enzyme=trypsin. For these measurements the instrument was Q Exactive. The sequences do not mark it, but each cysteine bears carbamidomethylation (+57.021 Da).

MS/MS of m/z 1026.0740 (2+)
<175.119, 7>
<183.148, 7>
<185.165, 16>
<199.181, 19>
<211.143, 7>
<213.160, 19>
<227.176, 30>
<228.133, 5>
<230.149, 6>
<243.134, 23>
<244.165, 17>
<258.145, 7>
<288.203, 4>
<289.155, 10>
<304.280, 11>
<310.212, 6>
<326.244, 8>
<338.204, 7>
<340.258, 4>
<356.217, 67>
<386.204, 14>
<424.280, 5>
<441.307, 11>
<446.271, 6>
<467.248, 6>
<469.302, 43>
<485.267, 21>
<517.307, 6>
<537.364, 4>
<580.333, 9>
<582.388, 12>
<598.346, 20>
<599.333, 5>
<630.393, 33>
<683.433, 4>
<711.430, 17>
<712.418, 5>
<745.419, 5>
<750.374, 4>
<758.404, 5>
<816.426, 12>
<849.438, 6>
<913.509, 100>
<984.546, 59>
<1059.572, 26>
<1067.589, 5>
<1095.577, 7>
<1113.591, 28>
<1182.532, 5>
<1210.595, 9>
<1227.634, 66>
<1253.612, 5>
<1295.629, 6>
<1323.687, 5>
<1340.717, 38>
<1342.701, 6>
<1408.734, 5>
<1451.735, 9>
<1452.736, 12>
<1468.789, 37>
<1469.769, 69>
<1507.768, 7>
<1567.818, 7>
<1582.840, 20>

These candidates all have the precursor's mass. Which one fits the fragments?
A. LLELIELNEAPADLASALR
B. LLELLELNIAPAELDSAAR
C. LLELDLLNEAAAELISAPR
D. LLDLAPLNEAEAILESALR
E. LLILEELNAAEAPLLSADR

A

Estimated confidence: confident
Assigned peaks: y_1+ 175.119, a_2+ 199.181, b_2+ 227.176, int. LN 228.133, int. LE 243.134, y_2+ 288.203, b_3-H2O+ 338.204, b_3+ 356.217, a_4+ 441.307, y_4+ 446.271, b_4+ 469.302, y_5+ 517.307, b_5+ 582.388, y_6+ 630.393, a_6+ 683.433, b_6+ 711.430, y_7+ 745.419, y_9+ 913.509, y_10+ 984.546, b_9+ 1067.589, y_11-H2O+ 1095.577, y_11+ 1113.591, y_12-NH3+ 1210.595, y_12+ 1227.634, y_13-NH3+ 1323.687, y_13+ 1340.717, y_14-NH3+ 1452.736, y_14+ 1469.769, y_15+ 1582.840